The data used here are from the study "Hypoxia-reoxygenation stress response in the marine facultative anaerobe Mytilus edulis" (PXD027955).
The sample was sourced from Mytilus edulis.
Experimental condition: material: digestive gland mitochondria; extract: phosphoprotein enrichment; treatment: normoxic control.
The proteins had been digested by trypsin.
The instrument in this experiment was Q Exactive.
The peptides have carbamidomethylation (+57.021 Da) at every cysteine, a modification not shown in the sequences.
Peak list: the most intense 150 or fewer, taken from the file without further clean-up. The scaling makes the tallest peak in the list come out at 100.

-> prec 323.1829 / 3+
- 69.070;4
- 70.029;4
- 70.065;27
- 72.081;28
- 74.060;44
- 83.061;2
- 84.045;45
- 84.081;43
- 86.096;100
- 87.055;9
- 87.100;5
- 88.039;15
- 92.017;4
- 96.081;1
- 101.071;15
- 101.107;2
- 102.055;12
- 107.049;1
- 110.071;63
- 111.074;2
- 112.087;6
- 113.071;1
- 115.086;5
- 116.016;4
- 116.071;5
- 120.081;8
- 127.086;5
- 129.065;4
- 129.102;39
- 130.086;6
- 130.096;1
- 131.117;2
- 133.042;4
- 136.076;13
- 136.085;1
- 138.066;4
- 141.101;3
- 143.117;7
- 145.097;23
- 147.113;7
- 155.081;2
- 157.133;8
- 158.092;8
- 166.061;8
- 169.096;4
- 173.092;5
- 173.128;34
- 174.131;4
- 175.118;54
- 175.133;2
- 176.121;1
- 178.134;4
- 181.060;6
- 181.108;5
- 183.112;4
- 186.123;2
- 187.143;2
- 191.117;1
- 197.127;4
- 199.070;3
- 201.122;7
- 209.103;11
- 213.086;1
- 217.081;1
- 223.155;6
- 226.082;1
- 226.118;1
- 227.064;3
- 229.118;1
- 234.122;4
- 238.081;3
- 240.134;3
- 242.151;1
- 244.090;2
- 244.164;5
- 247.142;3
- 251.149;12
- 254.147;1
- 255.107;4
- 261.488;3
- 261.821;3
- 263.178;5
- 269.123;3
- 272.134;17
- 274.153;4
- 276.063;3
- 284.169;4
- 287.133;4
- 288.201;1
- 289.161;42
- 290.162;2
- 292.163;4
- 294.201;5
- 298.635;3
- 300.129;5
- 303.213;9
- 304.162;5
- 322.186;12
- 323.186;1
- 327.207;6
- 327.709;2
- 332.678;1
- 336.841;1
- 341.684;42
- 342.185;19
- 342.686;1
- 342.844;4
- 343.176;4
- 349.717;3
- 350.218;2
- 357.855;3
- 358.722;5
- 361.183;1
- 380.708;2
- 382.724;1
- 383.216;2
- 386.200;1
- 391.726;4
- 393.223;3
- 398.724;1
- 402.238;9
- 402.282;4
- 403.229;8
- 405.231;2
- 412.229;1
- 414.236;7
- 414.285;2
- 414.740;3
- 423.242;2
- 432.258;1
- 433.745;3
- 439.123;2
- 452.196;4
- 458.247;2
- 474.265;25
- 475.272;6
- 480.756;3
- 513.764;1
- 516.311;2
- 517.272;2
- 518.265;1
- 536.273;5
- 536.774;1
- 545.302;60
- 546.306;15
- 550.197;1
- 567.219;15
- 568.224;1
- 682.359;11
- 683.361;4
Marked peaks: 175.118 (y_1); 304.162 (y_2); 403.229 (y_3); 474.265 (y_4); 545.302 (y_5); 682.359 (y_6); 341.684 (y_6 2+); 433.745 (y_8 2+); 173.092 (b_2); 158.092 (y_1-NH3); 287.133 (y_2-NH3); 386.200 (y_3-NH3); 332.678 (y_6-H2O 2+); 155.081 (b_2-H2O); 274.153 (b_6-H2O 2+); 74.060 (a_1); 145.097 (a_2); 181.108 (int HA-CO); 201.122 (int VE-CO); 209.103 (int HA); 223.155 (int LH-CO); 229.118 (int VE); 242.151 (int AAV); 251.149 (int LH); 322.186 (int ALH); 393.223 (int ALHA); 72.081 (V immonium); 84.045 (E-H2O immonium); 86.096 (L/I immonium); 102.055 (E immonium); 110.071 (H immonium); 112.087 (R-NH3 immonium); 87.100 (L/I immonium M+1); 111.074 (H immonium M+1); 176.121 (y_1 M+1); 342.185 (y_6 2+ M+1); 342.686 (y_6 2+ M+2); 475.272 (y_4 M+1); 546.306 (y_5 M+1); 683.361 (y_6 M+1)
ID: TALHAAVER (prob. 99%)
Precursor error: +2.3 ppm | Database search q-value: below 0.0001 | Measured neutral mass: 966.527 Da